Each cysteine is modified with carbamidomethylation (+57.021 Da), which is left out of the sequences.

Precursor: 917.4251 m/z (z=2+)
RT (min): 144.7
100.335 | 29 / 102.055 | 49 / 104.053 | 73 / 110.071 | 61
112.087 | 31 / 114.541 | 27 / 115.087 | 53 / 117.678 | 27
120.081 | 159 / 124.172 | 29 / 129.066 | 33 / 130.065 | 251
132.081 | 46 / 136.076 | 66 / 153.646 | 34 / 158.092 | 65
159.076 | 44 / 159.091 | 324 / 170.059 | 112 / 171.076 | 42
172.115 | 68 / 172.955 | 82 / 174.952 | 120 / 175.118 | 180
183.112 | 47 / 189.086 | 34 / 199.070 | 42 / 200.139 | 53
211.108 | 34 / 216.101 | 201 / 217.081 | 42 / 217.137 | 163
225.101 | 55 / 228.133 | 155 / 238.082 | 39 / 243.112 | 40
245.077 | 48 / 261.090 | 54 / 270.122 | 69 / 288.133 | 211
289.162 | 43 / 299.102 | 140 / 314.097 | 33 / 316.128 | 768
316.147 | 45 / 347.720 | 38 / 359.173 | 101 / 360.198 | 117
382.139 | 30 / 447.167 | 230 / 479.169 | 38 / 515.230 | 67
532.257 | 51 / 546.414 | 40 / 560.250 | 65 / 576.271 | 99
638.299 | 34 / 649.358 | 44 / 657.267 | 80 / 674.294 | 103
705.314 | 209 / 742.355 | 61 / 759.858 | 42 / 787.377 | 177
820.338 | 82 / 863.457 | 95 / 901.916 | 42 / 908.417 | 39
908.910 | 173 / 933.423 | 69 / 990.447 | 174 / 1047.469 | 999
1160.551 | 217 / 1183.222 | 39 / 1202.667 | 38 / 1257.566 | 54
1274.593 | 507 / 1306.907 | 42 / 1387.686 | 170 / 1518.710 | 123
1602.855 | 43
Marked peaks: 175.118 (y1 +R); 289.162 (y2 +N); 360.198 (y3 +A); 576.271 (y5 +SE); 705.314 (y6 +E); 820.338 (y7 +D); 933.423 (y8 +L); 990.447 (y9 +G); 1047.469 (y10 +G); 1160.551 (y11 +I); 1274.593 (y12 +N); 1387.686 (y13 +I); 1518.710 (y14 +M); 759.858 (y14^2); 316.128 (b2 +WE); 447.167 (b3 +M); 560.250 (b4 +I); 674.294 (b5 +N); 787.377 (b6 +I); 158.092 (y1-NH3); 515.230 (y10-H2O^2); 1257.566 (y12-NH3); 657.267 (b5-NH3); 288.133 (a2); 532.257 (a4); 908.417 (p-H2O^2); 908.910 (p-NH3^2); 189.086 (ES-CO internal); 199.070 (ES-H2O internal); 200.139 (IN-CO internal); 217.081 (ES internal); 228.133 (IN internal); 245.077 (DE internal); 261.090 (EM internal); 359.173 (MIN internal); 102.055 (Imm-E); 104.053 (Imm-M); 112.087 (Imm-R-NH3); 159.091 (Imm-W)
Best candidate: WEMINIGGLDESEANR
Probability correct: 0.99
Modifications: none; Calculated mass: 1832.8363 Da; Precursor mass error: -0.4 ppm; Share of listed intensity explained: 69%; Backbone bonds with an ion: 13 of 15; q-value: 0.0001; Protein: Uncharacterized protein (Bm10070, A0A4E9FMT7); Residues: 82-97; Observed mass: 1832.836 Da

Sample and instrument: The sample material stems from Brugia malayi. Sample details: material: whole worms; time: adult male; treatment: PNGase F deglycosylation in 18O water; extract: total tryptic peptides (no enrichment). Proteins were digested with trypsin. Acquisition instrument: Q Exactive.